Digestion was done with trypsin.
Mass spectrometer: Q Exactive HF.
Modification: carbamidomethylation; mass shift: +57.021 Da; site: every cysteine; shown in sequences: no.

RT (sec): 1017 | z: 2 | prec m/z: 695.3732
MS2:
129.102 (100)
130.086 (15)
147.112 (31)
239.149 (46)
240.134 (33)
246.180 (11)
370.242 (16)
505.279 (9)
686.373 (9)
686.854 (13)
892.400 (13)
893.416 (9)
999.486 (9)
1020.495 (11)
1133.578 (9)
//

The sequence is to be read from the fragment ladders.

Neutral precursor mass: 1388.732 Da, from m/z 695.3732 at charge 2+.

Start at 19.018 (water plus a proton) and follow the y series from the C-terminus:
y1 147.112: +128.094 = K
y2 246.180: +99.068 = V
y4 505.279: +259.099 = possibly C(+57.02) + V, or M + Q
y 892.400: +387.121 = an open gap
y 1020.495: +128.095 = K
y 1133.578: +113.083 = L/I
Intact peptide (MH+) less the final y ion: 256.16 = possibly K + Q

Together the steps give (256.16 Da)LK(387.121 Da)(259.099 Da)VK, with each open stretch written as its mass. Leu and Ile weigh the same, so both are written L.

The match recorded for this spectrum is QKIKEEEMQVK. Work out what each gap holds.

256.16: QK, 256.154 by calculation
387.121: EEE, 387.128 by calculation
259.099: MQ, 259.099 by calculation
Its calculated mass is 1388.733 Da, and the precursor gives 1388.732.

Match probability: 0.99
Peak annotations: 129.102 [y1-H2O], 239.149 [b2-H2O], 240.134 [b2-NH3], 147.112 [y1], 370.242 [b3], 130.086 [y1-NH3], 686.854 [precursor-NH3++], 892.400 [y7], 1020.495 [y8], 246.180 [y2], 1133.578 [y9], 505.279 [y4]